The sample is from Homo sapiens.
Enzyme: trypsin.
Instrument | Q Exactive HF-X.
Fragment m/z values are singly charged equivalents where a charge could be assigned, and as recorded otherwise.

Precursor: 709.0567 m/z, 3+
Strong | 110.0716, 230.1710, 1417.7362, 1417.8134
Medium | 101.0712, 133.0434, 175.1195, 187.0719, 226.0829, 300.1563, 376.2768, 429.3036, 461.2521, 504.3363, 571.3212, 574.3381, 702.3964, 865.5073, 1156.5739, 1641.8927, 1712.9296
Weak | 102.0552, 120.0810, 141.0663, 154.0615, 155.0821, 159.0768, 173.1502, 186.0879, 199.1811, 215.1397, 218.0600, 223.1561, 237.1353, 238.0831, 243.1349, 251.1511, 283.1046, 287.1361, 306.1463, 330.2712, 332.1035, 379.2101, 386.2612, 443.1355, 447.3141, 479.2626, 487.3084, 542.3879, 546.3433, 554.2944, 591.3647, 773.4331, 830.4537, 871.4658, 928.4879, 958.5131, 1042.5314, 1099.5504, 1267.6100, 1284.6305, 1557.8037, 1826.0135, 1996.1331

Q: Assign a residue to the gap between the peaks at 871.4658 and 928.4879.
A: A residue mass of 57.0215, that of glycine (G), matches the observed gap of 57.0221.

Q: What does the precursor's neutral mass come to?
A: Mass (neutral) 2124.148 Da, computed as (m/z − 1.00728) × 3.

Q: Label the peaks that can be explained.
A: {"immonium Q": 101.0712, "immonium E": 102.0552, "a2+": 159.0768, "y1+": 175.1195, "b2+": 187.0719, "intact tag": 230.1710, "y2-NH3+": 287.1361, "b3+": 300.1563, "internal-IAK(+229.16)": 542.3879, "y5-NH3+": 554.2944, "y5+": 571.3212, "y9+": 871.4658, "y10+": 928.4879, "y12+": 1042.5314, "y13+": 1099.5504, "y14+": 1156.5739, "y15-NH3+": 1267.6100, "y15+": 1284.6305, "y16+": 1641.8927, "y17+": 1712.9296, "y18+": 1826.0135}

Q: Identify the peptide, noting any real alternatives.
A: GEIIAK(+229.16)QGGGGGGGSVPGIER - confident

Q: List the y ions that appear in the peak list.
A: y1, y5, y9, y10, y12, y13, y14, y15, y16, y17 and y18.

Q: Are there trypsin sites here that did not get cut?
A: Cleavage did not occur after K6; the total is 1.